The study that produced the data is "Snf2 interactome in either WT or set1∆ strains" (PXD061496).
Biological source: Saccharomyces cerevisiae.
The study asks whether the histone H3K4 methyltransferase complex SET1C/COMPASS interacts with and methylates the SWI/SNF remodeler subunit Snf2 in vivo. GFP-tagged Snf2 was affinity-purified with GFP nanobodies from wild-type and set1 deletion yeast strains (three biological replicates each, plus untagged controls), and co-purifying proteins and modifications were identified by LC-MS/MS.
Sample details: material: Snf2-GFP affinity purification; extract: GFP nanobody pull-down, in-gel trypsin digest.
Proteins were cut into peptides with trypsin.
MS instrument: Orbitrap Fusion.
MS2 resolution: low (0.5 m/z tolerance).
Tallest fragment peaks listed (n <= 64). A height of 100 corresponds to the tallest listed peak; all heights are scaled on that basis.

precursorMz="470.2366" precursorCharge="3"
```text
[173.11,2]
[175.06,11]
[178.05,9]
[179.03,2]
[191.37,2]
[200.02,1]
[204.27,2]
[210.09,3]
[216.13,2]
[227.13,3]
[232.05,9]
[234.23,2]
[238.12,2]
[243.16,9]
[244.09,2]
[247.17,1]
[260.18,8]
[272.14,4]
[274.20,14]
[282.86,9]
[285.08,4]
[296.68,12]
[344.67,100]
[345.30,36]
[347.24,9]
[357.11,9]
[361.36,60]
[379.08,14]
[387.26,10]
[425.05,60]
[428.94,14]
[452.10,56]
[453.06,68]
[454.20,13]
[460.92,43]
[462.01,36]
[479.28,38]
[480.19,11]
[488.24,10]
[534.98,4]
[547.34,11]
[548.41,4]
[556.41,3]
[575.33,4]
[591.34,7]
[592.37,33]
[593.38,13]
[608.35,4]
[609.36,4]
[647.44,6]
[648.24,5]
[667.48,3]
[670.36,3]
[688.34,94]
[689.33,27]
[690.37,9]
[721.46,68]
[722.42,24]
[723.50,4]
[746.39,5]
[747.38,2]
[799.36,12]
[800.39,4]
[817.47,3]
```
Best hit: DHLIIEPEE[Carbamidomethyl]EK
Conf.: 0.30
Could also be: DHLIIEPEEE[Carbamidomethyl]K, probability 0.25; DHLIIEPE[Carbamidomethyl]EEK, probability 0.20
Precursor neutral mass: 1407.688 Da
Fragment matches for the leading candidate: 296.68 -> b5^2; 344.67 -> y5^2; 361.36 -> b6^2; 479.28 -> b4; 480.19 -> b4 M+1; 591.34 -> y4; 592.37 -> b5; 593.38 -> b5 M+1; 647.44 -> y10^2; 670.36 -> y5-H2O; 688.34 -> y5; 689.33 -> y5 M+1; 721.46 -> b6; 722.42 -> b6 M+1; 799.36 -> y6-H2O; 817.47 -> y6